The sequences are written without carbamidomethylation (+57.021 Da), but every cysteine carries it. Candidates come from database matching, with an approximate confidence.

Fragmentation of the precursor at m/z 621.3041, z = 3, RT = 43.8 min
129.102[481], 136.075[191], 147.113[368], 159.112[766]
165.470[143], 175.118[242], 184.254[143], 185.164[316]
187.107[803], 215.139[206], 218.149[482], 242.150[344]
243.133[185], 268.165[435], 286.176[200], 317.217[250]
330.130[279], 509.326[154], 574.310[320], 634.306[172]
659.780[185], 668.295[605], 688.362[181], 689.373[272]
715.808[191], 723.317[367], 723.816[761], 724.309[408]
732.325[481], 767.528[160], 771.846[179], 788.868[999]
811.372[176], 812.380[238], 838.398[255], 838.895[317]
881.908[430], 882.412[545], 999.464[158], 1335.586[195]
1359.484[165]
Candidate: VSVLQNCEQDKDEVAK [99%]
Modifications: only the fixed ones
Calculated monoisotopic mass: 1860.8887 Da
Precursor mass error: +0.9 ppm
Share of listed intensity explained: 69%
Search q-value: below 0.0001
Protein: RNA-binding protein (BATR1942_11145, A0ABM5LZD7)
Residues: 48-63
Species: Bacillus atrophaeus
Measured neutral mass: 1860.890 Da
Ions assigned:
129.102[481] = y1-H2O, 136.075[191] = unassigned, 147.113[368] = y1, 159.112[766] = y3 2+
165.470[143] = unassigned, 175.118[242] = unassigned, 184.254[143] = unassigned, 185.164[316] = unassigned
187.107[803] = b2, 215.139[206] = unassigned, 218.149[482] = y2, 242.150[344] = int. LQ
243.133[185] = unassigned, 268.165[435] = b3-H2O, 286.176[200] = b3, 317.217[250] = y3
330.130[279] = unassigned, 509.326[154] = unassigned, 574.310[320] = unassigned, 634.306[172] = unassigned
659.780[185] = y11-NH3 2+, 668.295[605] = y11 2+, 688.362[181] = unassigned, 689.373[272] = y6
715.808[191] = unassigned, 723.317[367] = y12-H2O 2+, 723.816[761] = y12-NH3 2+, 724.309[408] = unassigned
732.325[481] = y12 2+, 767.528[160] = unassigned, 771.846[179] = unassigned, 788.868[999] = y13 2+
811.372[176] = unassigned, 812.380[238] = unassigned, 838.398[255] = y14 2+, 838.895[317] = y14 2+ 13C
881.908[430] = y15 2+, 882.412[545] = y15 2+ 13C, 999.464[158] = unassigned, 1335.586[195] = y11
1359.484[165] = unassigned

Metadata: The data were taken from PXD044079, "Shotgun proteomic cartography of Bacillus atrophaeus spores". Sample from Bacillus atrophaeus ATCC 9372. Conditions of this sample: strain: ATCC 9372; material: spores; extract: SDS-PAGE single band, trypsin digest. Digestion: trypsin. For these measurements the instrument was Q Exactive HF.